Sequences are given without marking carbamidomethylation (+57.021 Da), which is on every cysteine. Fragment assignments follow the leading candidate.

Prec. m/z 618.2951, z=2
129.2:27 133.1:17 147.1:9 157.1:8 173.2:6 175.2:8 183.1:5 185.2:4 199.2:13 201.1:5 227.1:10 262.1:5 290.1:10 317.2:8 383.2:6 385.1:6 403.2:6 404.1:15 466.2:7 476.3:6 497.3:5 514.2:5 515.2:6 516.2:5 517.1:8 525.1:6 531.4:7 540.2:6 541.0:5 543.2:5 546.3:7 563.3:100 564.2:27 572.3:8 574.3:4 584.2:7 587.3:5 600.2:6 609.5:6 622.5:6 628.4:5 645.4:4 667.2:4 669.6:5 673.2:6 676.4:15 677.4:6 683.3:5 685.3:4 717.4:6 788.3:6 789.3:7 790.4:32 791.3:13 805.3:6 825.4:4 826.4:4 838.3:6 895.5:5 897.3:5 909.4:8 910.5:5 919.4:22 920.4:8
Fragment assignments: 175.2: y1 +R, 466.2: y4 +GSF, 563.3: y5 +P, 676.4: y6 +L, 790.4: y7 +N, 919.4: y8 +E, 317.2: b3 +GVC, 673.2: b6 +ENL, 546.3: y5-17, 543.2: b5-17, 897.3: b9-17, 129.2: a2, 564.2: y5 M+1, 677.4: y6 M+1, 791.3: y7 M+1, 920.4: y8 M+1
Possible identities:
- GVCENLPGSFR (99%)
Backbone bonds with an ion: 6 of 10 | Source protein: Latent-transforming growth factor beta-binding protein 4 (Ltbp4, Q8K4G1) | Protein's organism: Mus musculus | Precursor neutral mass: 1234.576 Da | Order taken from the database: G1-C3, G8-F10

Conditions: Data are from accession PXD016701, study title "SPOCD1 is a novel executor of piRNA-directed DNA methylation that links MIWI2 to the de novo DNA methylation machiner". Organism(s): Mus musculus. The study asks how the piRNA-guided protein MIWI2 directs de novo DNA methylation of young transposable elements in male foetal germ cells. Anti-HA affinity purifications from foetal testes of mice carrying HA-tagged SPOCD1 were compared with the same purification from wild-type testes to find SPOCD1-associated proteins, with lysates treated with benzonase. Conditions of this sample: material: foetal testis; time: embryonic day 16.5; genotype: wild type; treatment: benzonase; extract: anti-HA immunoprecipitation. Proteins were digested with trypsin. Instrument: Orbitrap Fusion Lumos, HCD. MS2 resolution: low (0.5 m/z tolerance).